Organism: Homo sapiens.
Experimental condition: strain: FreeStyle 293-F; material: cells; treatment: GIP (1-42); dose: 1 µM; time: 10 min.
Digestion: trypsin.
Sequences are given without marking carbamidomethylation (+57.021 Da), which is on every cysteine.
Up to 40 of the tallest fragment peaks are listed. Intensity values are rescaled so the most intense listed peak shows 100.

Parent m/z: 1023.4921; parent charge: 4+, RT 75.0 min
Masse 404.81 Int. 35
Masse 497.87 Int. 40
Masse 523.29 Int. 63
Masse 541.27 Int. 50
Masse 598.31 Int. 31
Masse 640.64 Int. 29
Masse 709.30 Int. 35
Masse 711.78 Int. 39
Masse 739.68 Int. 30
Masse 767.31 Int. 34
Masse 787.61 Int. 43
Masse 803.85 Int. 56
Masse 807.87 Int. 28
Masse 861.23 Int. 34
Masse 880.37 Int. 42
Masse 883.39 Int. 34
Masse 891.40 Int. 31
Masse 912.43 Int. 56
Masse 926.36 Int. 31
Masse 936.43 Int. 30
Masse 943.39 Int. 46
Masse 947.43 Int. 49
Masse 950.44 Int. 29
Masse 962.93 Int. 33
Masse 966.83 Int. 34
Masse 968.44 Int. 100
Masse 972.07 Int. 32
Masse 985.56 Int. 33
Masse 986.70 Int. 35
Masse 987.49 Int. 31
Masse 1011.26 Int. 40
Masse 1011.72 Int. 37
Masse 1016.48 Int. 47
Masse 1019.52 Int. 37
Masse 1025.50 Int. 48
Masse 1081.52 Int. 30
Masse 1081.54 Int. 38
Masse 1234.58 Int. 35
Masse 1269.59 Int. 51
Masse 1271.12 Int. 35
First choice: unassigned